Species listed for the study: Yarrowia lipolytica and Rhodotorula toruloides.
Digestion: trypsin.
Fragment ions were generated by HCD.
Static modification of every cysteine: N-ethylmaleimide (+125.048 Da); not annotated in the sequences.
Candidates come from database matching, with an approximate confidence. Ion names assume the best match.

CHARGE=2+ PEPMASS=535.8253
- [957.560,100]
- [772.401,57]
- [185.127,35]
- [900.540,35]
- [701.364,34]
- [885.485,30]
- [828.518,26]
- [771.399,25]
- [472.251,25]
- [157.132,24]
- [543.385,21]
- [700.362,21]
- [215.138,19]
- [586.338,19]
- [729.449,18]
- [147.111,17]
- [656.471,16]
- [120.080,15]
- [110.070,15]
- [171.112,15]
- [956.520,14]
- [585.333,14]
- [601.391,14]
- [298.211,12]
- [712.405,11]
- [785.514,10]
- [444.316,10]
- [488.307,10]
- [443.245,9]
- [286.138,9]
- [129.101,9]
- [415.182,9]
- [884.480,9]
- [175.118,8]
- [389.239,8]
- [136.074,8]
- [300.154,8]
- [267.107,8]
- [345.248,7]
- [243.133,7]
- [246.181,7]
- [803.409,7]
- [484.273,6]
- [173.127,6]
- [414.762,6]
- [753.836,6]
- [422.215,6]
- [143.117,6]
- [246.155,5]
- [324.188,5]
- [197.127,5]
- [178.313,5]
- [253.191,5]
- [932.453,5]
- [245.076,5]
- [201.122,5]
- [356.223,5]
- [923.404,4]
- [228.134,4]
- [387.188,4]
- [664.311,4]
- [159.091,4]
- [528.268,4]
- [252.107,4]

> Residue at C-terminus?
Lysine, written K.

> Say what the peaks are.
y1 +K	147.111
y2 +V	246.181
y3 +V	345.248
y4 +V	444.316
y5 +V	543.385
y6 +I	656.471
y7 +E	785.514
y8 +D	900.540
y9 +G	957.560
b2 +IG	171.112
b3 +D	286.138
b4 +E	415.182
b5 +I	528.268
y1-H2O	129.101
a2	143.117
a4	387.188

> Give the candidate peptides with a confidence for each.
IGDEIVVVVK (very high, 99%)
Likely also present: LAIADLPEAR [z=2] - y1 175.118, b2 185.127, y2 246.155, b3 298.211, y4 472.251, b5 484.273, y5 585.333, y6 700.362, y7 771.399, y8 884.480